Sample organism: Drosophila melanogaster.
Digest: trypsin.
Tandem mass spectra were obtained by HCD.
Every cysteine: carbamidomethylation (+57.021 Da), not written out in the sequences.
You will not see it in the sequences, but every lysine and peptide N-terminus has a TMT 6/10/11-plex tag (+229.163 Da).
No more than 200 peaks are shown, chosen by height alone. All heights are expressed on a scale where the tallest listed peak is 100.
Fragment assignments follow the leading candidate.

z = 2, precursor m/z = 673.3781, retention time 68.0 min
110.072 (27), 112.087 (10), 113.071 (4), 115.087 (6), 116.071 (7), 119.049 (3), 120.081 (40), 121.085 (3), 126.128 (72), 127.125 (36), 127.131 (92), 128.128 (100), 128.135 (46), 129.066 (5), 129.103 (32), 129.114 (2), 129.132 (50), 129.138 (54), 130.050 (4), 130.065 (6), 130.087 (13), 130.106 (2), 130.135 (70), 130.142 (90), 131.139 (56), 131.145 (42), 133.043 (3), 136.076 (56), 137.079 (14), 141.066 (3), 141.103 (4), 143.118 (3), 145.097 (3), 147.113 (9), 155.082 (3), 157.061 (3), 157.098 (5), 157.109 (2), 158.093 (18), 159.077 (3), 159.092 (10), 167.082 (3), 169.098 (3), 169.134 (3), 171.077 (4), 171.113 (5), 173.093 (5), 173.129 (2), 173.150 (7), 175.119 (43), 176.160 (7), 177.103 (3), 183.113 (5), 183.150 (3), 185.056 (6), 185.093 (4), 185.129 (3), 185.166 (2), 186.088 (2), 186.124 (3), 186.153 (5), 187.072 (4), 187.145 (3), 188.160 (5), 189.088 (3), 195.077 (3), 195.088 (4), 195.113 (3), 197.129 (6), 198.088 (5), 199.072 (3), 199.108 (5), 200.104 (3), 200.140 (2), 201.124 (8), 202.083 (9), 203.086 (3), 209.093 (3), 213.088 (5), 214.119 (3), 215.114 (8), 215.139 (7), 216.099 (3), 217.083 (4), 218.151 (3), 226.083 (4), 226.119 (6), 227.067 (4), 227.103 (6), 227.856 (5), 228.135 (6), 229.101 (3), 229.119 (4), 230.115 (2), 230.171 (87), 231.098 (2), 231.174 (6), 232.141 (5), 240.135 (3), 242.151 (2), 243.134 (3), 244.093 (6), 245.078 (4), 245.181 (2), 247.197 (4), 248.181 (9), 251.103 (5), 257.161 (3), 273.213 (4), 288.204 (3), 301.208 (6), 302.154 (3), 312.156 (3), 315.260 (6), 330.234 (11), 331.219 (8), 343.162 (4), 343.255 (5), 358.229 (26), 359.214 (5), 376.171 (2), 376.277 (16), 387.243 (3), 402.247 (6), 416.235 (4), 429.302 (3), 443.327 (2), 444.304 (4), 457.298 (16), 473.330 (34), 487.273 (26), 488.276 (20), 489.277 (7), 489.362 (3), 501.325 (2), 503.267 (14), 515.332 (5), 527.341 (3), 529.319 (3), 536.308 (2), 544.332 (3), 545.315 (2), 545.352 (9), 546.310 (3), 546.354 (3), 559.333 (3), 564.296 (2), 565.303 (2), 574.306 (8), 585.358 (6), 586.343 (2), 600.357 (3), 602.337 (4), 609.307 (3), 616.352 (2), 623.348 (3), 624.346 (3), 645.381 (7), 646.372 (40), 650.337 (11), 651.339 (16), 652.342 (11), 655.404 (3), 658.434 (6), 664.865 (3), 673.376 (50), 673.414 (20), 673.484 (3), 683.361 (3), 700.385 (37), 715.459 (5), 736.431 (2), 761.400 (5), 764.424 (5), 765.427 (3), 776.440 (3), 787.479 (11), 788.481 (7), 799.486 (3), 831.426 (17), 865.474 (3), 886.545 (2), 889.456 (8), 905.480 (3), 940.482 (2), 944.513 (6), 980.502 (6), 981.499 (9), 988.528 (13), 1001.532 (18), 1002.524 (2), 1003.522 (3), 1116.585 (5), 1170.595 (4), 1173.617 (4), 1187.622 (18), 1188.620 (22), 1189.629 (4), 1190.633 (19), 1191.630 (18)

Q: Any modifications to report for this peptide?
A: No modification to report.

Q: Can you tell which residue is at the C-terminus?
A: R = arginine.

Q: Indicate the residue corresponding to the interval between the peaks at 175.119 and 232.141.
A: Between the peaks lies a gap of 57.022, matching glycine (G), for which the residue mass is 57.021.

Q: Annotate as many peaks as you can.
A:
175.119	y1
232.141	y2
402.247	y4
515.332	y5
646.372	y6
761.400	y7
889.456	y8
988.528	y9
358.229	b1
457.298	b2
585.358	b3
700.385	b4
831.426	b5
944.513	b6
1001.532	b7
157.109	y1-H2O
158.093	y1-NH3
215.114	y2-NH3
683.361	b4-NH3
330.234	a1
429.302	a2
664.865	precursor-NH3^2+
673.376	precursor^2+
228.135	internal GIG
302.154	internal MLG
343.162	internal VQD
112.087	imm(R-NH3)
129.114	imm(R)
230.171	cleaved tag
126.128	reporter
127.125	reporter
127.131	reporter
128.128	reporter
128.135	reporter
129.132	reporter
129.138	reporter
130.135	reporter
130.142	reporter
131.139	reporter
131.145	reporter
231.174	cleaved tag M+1

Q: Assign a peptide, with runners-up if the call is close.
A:
* QVQDMLGIGR, secure

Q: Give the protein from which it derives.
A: Protein transport protein SEC23 (Sec23, A0A0B4K5Z8), residues 199 to 208.